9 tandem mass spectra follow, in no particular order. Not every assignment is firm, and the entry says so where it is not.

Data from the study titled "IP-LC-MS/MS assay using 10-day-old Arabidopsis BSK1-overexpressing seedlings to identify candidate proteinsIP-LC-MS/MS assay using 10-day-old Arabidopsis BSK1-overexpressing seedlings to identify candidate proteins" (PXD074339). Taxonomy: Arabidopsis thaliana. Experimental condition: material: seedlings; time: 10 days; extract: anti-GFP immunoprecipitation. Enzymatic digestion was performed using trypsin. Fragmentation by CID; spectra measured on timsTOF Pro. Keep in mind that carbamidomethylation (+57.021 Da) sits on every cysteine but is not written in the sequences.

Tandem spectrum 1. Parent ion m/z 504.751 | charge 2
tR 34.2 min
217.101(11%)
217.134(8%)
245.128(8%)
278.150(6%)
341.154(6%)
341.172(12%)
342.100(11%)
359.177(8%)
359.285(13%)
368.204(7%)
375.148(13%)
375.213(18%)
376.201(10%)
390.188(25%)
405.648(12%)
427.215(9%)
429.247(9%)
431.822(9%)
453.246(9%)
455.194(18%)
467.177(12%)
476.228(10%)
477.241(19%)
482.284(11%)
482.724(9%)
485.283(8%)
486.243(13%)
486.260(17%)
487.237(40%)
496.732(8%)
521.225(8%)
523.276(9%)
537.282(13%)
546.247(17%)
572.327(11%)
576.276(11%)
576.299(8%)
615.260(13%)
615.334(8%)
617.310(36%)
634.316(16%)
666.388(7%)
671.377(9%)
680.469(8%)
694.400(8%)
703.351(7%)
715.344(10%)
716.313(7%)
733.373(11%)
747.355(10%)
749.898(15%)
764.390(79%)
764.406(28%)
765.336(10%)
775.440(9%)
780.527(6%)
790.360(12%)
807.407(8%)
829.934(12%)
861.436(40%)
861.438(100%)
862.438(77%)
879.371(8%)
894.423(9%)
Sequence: FPFNQPMK
Reliability: medium
Not ruled out: none found
Fragment matches:
- y2, 278.150
- y3, 375.213
- y5, 617.310
- y6, 764.390
- y7, 861.436
- b2, 245.128
- y4-NH3, 486.243
- y6-NH3, 747.355
- a2, 217.134
- internal-PFNQ, 487.237

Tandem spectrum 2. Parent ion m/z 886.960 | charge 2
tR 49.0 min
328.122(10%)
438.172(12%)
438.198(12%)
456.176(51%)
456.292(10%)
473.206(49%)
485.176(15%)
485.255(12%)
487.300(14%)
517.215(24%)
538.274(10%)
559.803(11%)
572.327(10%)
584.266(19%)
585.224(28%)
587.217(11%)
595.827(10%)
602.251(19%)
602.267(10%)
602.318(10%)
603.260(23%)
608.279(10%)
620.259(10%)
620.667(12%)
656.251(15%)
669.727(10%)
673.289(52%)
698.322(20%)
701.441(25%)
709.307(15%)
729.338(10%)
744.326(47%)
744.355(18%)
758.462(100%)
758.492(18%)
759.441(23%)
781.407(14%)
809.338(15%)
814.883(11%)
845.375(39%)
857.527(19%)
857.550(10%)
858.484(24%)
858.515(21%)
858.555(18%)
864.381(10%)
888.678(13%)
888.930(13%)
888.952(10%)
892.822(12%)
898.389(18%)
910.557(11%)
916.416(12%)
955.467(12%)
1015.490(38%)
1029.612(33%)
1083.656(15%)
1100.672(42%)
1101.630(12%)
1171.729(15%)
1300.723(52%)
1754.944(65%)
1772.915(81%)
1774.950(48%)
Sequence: no reliable match

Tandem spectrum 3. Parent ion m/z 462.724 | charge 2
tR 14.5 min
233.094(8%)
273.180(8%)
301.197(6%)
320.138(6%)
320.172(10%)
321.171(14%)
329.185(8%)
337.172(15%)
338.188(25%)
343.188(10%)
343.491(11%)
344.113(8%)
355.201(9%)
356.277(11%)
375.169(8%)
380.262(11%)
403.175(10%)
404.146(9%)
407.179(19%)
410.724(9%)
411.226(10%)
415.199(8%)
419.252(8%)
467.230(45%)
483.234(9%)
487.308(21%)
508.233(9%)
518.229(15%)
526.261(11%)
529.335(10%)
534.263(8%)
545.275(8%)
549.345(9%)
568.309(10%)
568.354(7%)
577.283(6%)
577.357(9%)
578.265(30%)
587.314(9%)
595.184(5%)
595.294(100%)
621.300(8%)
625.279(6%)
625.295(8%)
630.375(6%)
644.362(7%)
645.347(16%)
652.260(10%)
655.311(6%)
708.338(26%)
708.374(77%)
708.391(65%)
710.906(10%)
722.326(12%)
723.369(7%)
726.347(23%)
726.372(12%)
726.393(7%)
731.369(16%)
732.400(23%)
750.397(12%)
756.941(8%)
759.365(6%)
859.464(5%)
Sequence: SELQEYR
Reliability: low
Not ruled out: none found
Fragment matches:
- y2, 338.188
- y3, 467.230
- y4, 595.294
- y5, 708.374
- y2-H2O, 320.172
- y4-H2O, 577.283
- y4-NH3, 578.265

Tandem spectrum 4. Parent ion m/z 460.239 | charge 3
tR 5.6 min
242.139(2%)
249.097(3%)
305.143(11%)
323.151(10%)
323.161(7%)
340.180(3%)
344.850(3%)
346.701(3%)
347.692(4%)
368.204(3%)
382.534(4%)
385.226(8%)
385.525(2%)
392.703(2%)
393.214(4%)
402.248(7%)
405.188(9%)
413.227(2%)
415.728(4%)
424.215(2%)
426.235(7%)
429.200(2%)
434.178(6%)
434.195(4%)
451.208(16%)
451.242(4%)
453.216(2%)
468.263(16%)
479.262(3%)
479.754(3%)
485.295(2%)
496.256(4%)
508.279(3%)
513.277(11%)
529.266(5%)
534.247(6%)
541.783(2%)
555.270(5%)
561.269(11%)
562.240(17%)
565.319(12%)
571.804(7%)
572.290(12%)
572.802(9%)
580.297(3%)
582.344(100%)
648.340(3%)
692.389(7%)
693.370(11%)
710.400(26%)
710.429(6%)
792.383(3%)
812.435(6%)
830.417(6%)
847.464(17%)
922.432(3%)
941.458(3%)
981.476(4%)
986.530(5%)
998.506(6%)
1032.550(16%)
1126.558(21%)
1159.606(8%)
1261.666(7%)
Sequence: no peptide assigned

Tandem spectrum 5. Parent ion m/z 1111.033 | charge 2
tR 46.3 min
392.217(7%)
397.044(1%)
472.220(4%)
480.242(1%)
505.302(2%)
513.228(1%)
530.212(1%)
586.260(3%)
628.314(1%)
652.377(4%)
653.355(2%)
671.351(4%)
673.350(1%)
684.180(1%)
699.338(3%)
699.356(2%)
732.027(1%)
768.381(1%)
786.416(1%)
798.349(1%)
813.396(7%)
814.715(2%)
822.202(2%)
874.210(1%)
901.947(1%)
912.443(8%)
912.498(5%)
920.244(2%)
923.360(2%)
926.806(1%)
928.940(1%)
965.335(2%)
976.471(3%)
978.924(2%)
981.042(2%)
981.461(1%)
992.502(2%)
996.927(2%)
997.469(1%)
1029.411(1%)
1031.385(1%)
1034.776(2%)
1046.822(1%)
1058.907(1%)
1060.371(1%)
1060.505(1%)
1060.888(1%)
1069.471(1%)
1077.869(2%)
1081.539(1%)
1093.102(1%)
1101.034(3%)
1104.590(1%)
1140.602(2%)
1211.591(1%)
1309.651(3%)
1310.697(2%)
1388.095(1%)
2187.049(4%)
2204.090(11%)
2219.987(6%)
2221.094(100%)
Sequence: no peptide assigned

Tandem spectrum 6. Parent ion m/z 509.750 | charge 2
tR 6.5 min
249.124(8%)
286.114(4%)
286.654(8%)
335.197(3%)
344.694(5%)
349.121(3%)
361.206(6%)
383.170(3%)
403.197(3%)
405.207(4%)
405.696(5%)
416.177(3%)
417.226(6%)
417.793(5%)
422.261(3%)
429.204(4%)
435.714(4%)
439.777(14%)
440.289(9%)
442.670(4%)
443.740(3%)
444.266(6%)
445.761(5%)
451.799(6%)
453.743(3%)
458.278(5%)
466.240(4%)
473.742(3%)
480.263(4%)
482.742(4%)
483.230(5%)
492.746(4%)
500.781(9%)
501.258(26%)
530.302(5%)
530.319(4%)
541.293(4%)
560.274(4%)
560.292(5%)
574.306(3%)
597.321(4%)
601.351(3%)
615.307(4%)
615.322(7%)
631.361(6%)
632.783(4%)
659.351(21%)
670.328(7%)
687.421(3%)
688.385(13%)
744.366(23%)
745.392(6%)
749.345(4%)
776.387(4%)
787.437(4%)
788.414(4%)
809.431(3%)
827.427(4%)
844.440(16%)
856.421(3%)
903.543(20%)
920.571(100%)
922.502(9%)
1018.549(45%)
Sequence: SSGQELNQR
Reliability: fairly high
Not ruled out: none found
Intensity explained: 9%
Fragment matches:
- y3, 417.226
- y5, 659.351
- y7, 844.440
- y8²⁺, 466.240

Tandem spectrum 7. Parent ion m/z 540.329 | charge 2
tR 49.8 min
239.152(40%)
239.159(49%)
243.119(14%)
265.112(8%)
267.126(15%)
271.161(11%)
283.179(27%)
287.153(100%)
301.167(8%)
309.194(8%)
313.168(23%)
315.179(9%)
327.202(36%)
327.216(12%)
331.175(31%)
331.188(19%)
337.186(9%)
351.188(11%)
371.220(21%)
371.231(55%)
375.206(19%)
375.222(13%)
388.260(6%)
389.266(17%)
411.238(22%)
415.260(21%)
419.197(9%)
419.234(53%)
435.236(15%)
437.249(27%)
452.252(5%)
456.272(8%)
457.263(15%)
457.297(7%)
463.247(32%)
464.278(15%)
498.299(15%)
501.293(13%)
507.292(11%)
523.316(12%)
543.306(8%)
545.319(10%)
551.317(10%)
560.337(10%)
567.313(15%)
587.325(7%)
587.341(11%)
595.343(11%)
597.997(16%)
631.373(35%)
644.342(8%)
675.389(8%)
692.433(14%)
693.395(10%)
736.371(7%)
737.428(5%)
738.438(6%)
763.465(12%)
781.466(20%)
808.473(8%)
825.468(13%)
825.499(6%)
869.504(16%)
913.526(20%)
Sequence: no peptide assigned

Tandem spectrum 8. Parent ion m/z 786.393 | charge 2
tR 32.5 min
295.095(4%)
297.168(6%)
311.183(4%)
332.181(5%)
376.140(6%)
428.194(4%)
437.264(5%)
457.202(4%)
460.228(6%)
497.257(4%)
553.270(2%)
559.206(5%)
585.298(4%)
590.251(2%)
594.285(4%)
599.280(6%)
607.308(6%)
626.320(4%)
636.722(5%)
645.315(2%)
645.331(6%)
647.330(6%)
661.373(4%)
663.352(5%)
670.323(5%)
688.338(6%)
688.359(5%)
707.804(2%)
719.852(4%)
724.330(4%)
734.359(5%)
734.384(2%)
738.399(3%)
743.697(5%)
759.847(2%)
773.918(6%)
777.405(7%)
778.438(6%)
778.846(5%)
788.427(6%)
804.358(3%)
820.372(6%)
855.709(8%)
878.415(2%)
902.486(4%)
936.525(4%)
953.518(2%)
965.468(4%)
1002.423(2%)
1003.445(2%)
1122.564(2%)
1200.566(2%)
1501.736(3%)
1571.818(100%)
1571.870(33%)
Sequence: unassigned

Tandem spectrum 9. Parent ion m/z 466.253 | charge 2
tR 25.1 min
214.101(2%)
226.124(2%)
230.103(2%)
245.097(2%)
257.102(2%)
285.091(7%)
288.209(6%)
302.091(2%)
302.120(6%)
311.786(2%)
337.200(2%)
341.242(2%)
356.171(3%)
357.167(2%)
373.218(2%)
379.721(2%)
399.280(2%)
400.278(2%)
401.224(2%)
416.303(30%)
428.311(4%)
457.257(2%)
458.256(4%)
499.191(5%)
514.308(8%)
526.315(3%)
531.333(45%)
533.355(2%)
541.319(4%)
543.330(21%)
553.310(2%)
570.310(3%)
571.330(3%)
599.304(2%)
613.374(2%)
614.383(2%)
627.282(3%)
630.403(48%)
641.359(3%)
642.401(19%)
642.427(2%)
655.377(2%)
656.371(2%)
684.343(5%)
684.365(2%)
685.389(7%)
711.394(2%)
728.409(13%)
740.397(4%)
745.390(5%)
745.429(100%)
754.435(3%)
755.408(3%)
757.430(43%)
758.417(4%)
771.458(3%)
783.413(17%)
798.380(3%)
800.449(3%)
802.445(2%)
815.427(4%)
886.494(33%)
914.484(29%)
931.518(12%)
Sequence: WDVDKIR
Reliability: high
Not ruled out: none found
Intensity explained: 49%
Fragment matches:
- y2, 288.209
- y3, 416.303
- y4, 531.333
- y5, 630.403
- y6, 745.429
- y6²⁺, 373.218
- b2, 302.120
- y3-NH3, 399.280
- y4-NH3, 514.308
- y5-NH3, 613.374
- y6-NH3, 728.409
- b5-NH3, 627.282
- precursor-H2O²⁺, 457.257
- precursor, 931.518